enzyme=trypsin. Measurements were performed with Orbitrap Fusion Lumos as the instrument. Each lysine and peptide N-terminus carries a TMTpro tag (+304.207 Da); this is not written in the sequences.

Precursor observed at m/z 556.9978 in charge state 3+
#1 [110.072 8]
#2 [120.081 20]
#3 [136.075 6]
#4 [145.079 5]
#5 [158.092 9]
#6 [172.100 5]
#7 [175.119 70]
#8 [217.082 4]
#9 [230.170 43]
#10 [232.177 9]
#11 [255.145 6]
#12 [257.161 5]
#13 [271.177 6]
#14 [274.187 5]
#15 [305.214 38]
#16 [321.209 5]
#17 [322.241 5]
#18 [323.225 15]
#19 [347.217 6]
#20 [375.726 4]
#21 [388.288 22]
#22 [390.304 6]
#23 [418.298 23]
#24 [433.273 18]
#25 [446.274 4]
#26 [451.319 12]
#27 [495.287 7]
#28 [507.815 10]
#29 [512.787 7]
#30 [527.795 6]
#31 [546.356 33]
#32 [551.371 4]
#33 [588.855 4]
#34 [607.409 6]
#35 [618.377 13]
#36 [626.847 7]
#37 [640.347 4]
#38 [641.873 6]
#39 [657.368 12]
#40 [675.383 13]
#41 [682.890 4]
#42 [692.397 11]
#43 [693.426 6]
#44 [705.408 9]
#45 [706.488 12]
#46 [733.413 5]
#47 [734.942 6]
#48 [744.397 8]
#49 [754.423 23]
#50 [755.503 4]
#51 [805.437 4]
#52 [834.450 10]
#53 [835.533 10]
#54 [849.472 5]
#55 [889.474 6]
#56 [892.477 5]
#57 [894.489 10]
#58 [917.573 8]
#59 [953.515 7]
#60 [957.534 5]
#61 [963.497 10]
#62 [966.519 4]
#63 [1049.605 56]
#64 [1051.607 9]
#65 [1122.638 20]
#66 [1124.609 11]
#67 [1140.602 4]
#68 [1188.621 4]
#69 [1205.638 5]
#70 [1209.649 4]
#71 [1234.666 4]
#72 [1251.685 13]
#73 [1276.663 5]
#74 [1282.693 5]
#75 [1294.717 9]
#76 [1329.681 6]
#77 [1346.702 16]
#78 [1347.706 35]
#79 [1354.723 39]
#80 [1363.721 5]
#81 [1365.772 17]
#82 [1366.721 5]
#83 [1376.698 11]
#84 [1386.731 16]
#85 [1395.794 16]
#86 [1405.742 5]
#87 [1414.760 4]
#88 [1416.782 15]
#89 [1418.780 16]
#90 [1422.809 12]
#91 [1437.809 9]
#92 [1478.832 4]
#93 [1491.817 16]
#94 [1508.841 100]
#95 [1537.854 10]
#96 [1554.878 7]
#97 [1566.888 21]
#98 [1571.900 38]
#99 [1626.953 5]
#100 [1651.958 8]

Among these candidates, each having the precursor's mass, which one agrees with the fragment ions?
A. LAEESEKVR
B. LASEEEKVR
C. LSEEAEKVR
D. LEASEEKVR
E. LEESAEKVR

LEASEEKVR, choice D. The counts of b and y ions that match are 11 for A, 10 for B, 9 for C, 13 for D and 10 for E.

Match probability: 99%
Fragment annotation: 175.12 (y(1)), 305.21 (intact tag), 418.30 (b(1)), 1122.64 (y(7)), 1395.79 (b(7)), 1251.69 (y(8)), 618.38 (b(3)), 706.49 (y(3)), 963.50 (b(6)), 834.45 (b(5)), 835.53 (y(4)), 705.41 (b(4)), 1051.61 (y(6)), 158.09 (y(1)-NH3), 390.30 (a(1)), 257.16 (y(2)-NH3), 274.19 (y(2)), 1234.67 (y(8)-NH3)